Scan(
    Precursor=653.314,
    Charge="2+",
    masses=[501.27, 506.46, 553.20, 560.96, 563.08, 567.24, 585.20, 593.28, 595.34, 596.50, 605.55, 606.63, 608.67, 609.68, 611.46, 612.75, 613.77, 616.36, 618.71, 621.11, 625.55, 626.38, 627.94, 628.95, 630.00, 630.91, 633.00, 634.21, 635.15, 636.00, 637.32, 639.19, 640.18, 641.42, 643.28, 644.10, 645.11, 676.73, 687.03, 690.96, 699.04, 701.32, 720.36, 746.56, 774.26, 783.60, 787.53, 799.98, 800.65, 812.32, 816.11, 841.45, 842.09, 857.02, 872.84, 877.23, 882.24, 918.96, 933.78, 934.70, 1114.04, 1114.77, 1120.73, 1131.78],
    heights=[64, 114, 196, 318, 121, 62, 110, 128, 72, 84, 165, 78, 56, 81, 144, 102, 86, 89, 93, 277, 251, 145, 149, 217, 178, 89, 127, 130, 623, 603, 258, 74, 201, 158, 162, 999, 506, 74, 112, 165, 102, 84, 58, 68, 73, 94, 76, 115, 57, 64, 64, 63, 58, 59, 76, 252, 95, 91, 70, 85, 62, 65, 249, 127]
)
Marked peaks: 506.46 is y4, 605.55 is y5 +V, 676.73 is y6 +A, 1120.73 is y10, 560.96 is y10++, 596.50 is y11++ +A, 701.32 is b7, 800.65 is b8 +V, 1131.78 is b11 +M(ox)AL, 787.53 is y7-NH3, 1114.77 is b11-NH3, 644.10 is precursor-H2O++, 606.63 is y5 isotope
Matches:
  NASDNQAVM(ox)ALR	0.99
Modified residues: oxidation on M9 | Calculated mass: 1304.6143 Da | Intensity explained: 25% | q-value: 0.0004

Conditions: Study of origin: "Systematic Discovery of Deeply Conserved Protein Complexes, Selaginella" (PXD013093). Source species: Selaginella moellendorffii. The sample: run type: fraction series; material: green tissue; extract: native protein extract, size exclusion chromatography; fraction: SEC fraction 03. Enzyme: trypsin. Measurements were performed with Orbitrap Fusion Lumos as the instrument. Fragments were measured at unit resolution, so match them within 0.5 m/z.